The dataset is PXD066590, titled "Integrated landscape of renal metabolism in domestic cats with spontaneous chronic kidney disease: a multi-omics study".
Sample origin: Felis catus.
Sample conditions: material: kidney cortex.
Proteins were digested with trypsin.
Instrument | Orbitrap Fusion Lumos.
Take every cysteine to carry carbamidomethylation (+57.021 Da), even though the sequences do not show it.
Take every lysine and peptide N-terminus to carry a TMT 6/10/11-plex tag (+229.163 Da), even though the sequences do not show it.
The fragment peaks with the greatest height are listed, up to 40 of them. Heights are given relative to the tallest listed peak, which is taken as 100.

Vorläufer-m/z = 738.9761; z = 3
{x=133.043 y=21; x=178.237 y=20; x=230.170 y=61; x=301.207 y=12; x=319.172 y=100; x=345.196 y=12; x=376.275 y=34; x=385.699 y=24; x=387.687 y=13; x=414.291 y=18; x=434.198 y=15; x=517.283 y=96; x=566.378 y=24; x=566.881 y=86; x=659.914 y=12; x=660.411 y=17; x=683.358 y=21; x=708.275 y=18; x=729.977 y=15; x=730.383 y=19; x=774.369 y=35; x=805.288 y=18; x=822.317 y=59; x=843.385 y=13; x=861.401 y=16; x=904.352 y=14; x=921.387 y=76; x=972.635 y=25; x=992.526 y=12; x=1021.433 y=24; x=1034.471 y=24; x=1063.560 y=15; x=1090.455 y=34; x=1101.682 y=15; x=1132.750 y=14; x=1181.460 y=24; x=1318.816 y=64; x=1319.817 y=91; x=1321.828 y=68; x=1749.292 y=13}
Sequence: GETPCSCCIVNNCN[Deamidated]GSR, probability 99%
Modified residues: deamidation on N14 | Theoretical neutral mass: 2213.9125 Da | Precursor mass error: -2.7 ppm | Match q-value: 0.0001 | Protein: Carbohydrate kinase PfkB domain-containing protein (KHK, A0ABI7XFM4) | Protein positions: 137-153 | Order not shown by the fragments: G1-T3, P4-C5, N12-C13, G15-R17
Fragment annotation: 133.043: imm(C(cam)), 230.170: tag ion, 319.172: y3, 434.198: y4, 517.283: b3, 708.275: y6, 774.369: b5, 805.288: y7-17, 822.317: y7, 843.385: b6-18, 861.401: b6, 904.352: y8-17, 921.387: y8, 1021.433: b7, 1034.471: y9, 1181.460: b8